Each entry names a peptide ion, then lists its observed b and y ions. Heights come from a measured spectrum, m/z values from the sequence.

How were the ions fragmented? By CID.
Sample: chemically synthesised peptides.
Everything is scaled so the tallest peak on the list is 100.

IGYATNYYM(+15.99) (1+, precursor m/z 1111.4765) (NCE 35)
BEGIN PEAKS
329.1166;6 = y2
405.2133;3 = b4
492.1799;19 = y3
506.2609;3 = b5
606.2228;35 = y4
620.3038;26 = b6
707.2705;48 = y5
778.3076;32 = y6
783.3672;94 = b7
941.3710;39 = y7
946.4305;100 = b8
998.3924;23 = y8
END PEAKS

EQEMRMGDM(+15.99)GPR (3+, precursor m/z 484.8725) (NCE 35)
BEGIN PEAKS
175.1190;3 = y1
238.6179;5 = y4 2+
258.1085;1 = b2
272.1717;2 = y2
296.1314;5 = y5 2+
324.6421;5 = y6 2+
329.1932;2 = y3
387.1510;3 = b3
390.1624;16 = y7 2+
403.1702;2 = b6 2+
468.2129;97 = y8 2+
476.2286;41 = y4
533.7332;53 = y9 2+
591.2555;12 = y5
598.2545;100 = y10 2+
639.7492;2 = b11 2+
648.2770;24 = y6
662.2838;2 = y11 2+
779.3174;12 = y7
END PEAKS

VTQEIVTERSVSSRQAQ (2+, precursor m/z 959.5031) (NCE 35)
BEGIN PEAKS
329.1819;3 = b3
458.2245;14 = b4
502.2732;9 = y4
509.7730;34 = y9 2+
571.3086;14 = b5
572.3038;9 = b10 2+
574.2944;3 = y10 2+
589.3052;17 = y5
624.8182;3 = y11 2+
670.3770;6 = b6
674.3524;9 = y12 2+
676.3373;23 = y6
708.8701;7 = b13 2+
730.8944;84 = y13 2+
771.4247;4 = b7
775.4057;13 = y7
786.9207;71 = b14 2+
795.4157;36 = y14 2+
850.9500;57 = b15 2+
859.4450;19 = y15 2+
862.4377;40 = y8
886.4685;100 = b16 2+
900.4673;4 = b8
909.9689;10 = y16 2+
1018.5388;34 = y9
1056.5684;19 = b9
1143.6005;14 = b10
1147.5814;1 = y10
1242.6688;24 = b11
1248.6292;3 = y11
1329.7009;14 = b12
1347.6975;6 = y12
1416.7329;9 = b13
1572.8340;6 = b14
1700.8926;3 = b15
END PEAKS

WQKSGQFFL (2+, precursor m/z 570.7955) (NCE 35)
BEGIN PEAKS
279.1703;24 = y2
315.1452;40 = b2
426.2387;14 = y3
431.7140;10 = b7 2+
443.2401;13 = b3
477.7558;3 = y8 2+
505.2481;84 = b8 2+
530.2722;8 = b4
554.2973;44 = y4
587.2936;2 = b5
611.3188;3 = y5
698.3508;22 = y6
715.3522;19 = b6
826.4457;100 = y7
862.4206;32 = b7
954.5043;10 = y8
1009.4890;11 = b8
END PEAKS

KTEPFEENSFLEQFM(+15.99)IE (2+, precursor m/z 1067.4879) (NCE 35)
BEGIN PEAKS
359.1925;6 = b3
408.1799;11 = y3
555.2483;11 = y4
603.3137;3 = b5
661.8168;2 = b11 2+
683.3069;11 = y5
726.3381;2 = b12 2+
732.3563;11 = b6
790.3674;5 = b13 2+
812.3495;11 = y6
861.3989;21 = b7
863.9016;11 = b14 2+
925.4335;21 = y7
937.4193;45 = b15 2+
975.4418;22 = b8
993.9613;100 = b16 2+
1159.5339;8 = y9
1209.5422;31 = b10
1273.5769;9 = y10
1322.6263;51 = b11
1402.6195;6 = y11
1451.6689;38 = b12
1531.6621;4 = y12
1579.7275;33 = b13
1726.7959;23 = b14
1775.7833;15 = y14
1873.8313;4 = b15
1904.8259;3 = y15
END PEAKS

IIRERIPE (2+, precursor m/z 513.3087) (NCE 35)
BEGIN PEAKS
227.1754;9 = b2
245.1132;71 = y2
334.7137;100 = b5 2+
358.1973;9 = y3
383.2765;19 = b3
391.2558;17 = b6 2+
400.2247;25 = y6 2+
439.7822;24 = b7 2+
456.7667;11 = y7 2+
643.3409;22 = y5
668.4202;8 = b5
781.5043;2 = b6
799.4421;2 = y6
END PEAKS

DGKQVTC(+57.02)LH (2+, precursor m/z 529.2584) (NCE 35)
BEGIN PEAKS
156.0768;47 = y1
265.6232;8 = y4 2+
269.1608;19 = y2
301.1506;14 = b3
315.1574;3 = y5 2+
379.1867;8 = y6 2+
395.1816;8 = b7 2+
429.1915;61 = y3
443.2342;19 = y7 2+
451.7237;14 = b8 2+
471.7449;100 = y8 2+
530.2391;3 = y4
629.3076;83 = y5
757.3661;47 = y6
789.3560;8 = b7
885.4611;17 = y7
902.4400;58 = b8
END PEAKS

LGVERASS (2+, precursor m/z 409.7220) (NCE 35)
BEGIN PEAKS
171.1128;17 = b2
193.0819;6 = y2
264.1190;1 = y3
270.1812;10 = b3
313.6847;3 = b6 2+
324.6692;34 = y6 2+
353.1799;8 = y7 2+
357.2007;27 = b7 2+
399.2238;4 = b4
420.2201;14 = y4
549.2627;100 = y5
555.3250;6 = b5
626.3621;14 = b6
648.3311;43 = y6
705.3526;49 = y7
713.3940;15 = b7
END PEAKS

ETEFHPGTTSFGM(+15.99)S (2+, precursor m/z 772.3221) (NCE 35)
BEGIN PEAKS
253.0853;7 = y2
310.1067;19 = y3
360.1401;5 = b3
457.1751;37 = y4
507.2086;5 = b4
519.2215;2 = y10 2+
544.2072;30 = y5
592.7557;21 = y11 2+
617.7724;5 = b11 2+
644.2675;42 = b5
645.2549;35 = y6
646.2831;21 = b12 2+
657.2770;44 = y12 2+
707.8008;19 = y13 2+
719.8008;100 = b13 2+
741.3203;7 = b6
746.3026;12 = y7
798.3417;2 = b7
803.3240;5 = y8
899.3893;14 = b8
900.3768;88 = y9
1000.4371;21 = b9
1037.4357;42 = y10
1087.4691;21 = b10
1184.5040;14 = y11
1234.5375;40 = b11
1291.5590;21 = b12
1313.5466;7 = y12
END PEAKS

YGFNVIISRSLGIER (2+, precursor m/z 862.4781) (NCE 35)
BEGIN PEAKS
368.1605;3 = b3
417.2456;8 = y3
459.2618;3 = y8 2+
474.2671;10 = y4
482.2034;7 = b4
515.8038;7 = y9 2+
525.7902;2 = b9 2+
569.3062;5 = b10 2+
572.3458;8 = y10 2+
581.2719;12 = b5
587.3511;13 = y5
621.8801;13 = y11 2+
674.3832;40 = y6
678.9016;10 = y12 2+
694.3559;17 = b6
710.9010;7 = b13 2+
752.4357;15 = y13 2+
775.4223;7 = b14 2+
780.9465;12 = y14 2+
807.4399;10 = b7
830.4843;100 = y7
917.5163;7 = y8
1030.6003;8 = y9
1050.5731;22 = b9
1137.6051;10 = b10
1143.6844;8 = y10
1242.7528;2 = y11
1250.6892;18 = b11
1307.7107;8 = b12
1420.7947;18 = b13
1549.8373;72 = b14
END PEAKS